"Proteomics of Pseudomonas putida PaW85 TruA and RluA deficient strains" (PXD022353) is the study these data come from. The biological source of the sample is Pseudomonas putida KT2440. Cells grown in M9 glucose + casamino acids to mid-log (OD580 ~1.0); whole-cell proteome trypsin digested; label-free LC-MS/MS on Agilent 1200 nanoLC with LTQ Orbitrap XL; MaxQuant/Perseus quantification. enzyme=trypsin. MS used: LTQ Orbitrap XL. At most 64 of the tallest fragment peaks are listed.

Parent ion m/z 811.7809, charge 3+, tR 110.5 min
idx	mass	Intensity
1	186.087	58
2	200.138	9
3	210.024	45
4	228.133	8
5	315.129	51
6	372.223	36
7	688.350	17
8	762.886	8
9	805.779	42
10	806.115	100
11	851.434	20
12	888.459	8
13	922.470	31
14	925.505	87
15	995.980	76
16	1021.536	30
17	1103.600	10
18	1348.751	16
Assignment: QVIDKPFEKPLLHTVHGVGYR
Chance of being right: 0.90
Competing matches: none
Mods: none | Calculated monoisotopic mass: 2432.3328 Da | Explained intensity: 46% | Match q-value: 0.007 | Residues the ladder does not order: Q1-V2, I3-K5, P6-K9, P10-H13, T14-V15, H16-R21
Fragment ions:
688.350: y(6)
888.459: y(8)
1348.751: y(12)
925.505: y(16)++
1103.600: y(19)++
228.133: b(2)
200.138: a(2)
805.779: precursor-H2O+++
806.115: precursor-NH3+++
Likely co-fragmented peptide: NAEQPDDKNDWVVAHDLNPQK/3 at m/z 811.72, with b(2) 186.087, b(3) 315.129, y(3) 372.223, y(7) 851.434, y(8) 922.470, y(9) 1021.536